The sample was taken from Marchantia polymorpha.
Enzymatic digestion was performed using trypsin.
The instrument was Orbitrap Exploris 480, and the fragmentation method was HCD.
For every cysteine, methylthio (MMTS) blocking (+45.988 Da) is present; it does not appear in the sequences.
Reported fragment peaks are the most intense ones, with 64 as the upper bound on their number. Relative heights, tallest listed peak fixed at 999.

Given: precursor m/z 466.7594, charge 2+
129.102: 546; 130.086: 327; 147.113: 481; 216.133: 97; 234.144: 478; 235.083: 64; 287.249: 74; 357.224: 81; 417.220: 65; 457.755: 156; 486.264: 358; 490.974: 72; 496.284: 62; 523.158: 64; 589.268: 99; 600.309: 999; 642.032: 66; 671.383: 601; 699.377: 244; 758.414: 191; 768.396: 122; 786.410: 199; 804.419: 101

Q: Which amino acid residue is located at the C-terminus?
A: Residue: lysine (K).

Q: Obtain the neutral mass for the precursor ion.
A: Subtract 1.00728 from the m/z and multiply the result by 2: 931.504 Da.

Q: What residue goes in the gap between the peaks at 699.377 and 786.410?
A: A gap of 87.033 fits serine (S), residue mass 87.032.

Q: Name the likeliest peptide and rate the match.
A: RSIENVSK (0.98)

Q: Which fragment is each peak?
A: 129.102 y1-H2O, 130.086 y1-NH3, 147.113 y1, 216.133 y2-H2O, 234.144 y2, 357.224 b3, 457.755 parent-H2O++, 486.264 b4, 600.309 b5, 671.383 a6, 699.377 b6, 758.414 a7, 768.396 b7-H2O, 786.410 b7

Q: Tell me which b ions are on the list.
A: b3, b4, b5, b6 and b7.

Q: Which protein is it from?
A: GRIP domain-containing protein (AXG93_2018s1580, A0A176WEH2), residues 389 to 396; it is shared, with other genes numbering 1.